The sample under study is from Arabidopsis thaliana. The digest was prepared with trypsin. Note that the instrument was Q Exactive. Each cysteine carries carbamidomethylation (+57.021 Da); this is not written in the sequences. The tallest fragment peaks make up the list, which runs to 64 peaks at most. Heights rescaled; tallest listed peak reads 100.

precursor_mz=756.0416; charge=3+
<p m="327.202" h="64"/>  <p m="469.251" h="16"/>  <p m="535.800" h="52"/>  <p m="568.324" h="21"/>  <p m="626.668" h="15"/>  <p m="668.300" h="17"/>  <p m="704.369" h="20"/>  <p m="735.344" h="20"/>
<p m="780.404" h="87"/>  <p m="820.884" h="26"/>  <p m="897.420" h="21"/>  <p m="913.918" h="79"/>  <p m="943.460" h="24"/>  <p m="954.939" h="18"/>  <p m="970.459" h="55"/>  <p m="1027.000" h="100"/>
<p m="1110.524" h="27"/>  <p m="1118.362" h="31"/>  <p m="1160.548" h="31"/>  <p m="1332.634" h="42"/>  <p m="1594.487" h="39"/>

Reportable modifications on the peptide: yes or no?
No modifications to list.

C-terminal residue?
Lysine, K.

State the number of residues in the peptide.
Residues: 20.

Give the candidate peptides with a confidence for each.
{"NVIIWGNHSSSQYPDVNHAK": "confident, 99%"}

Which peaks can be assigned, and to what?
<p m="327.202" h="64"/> [b3]  <p m="469.251" h="16"/> [y4]  <p m="535.800" h="52"/> [?]  <p m="568.324" h="21"/> [y5]  <p m="626.668" h="15"/> [?]  <p m="668.300" h="17"/> [?]  <p m="704.369" h="20"/> [?]  <p m="735.344" h="20"/> [y13(2+)]
<p m="780.404" h="87"/> [y7]  <p m="820.884" h="26"/> [y15(2+)]  <p m="897.420" h="21"/> [?]  <p m="913.918" h="79"/> [y16(2+)]  <p m="943.460" h="24"/> [y8]  <p m="954.939" h="18"/> [?]  <p m="970.459" h="55"/> [y17(2+)]  <p m="1027.000" h="100"/> [y18(2+)]
<p m="1110.524" h="27"/> [?]  <p m="1118.362" h="31"/> [?]  <p m="1160.548" h="31"/> [?]  <p m="1332.634" h="42"/> [y12]  <p m="1594.487" h="39"/> [?]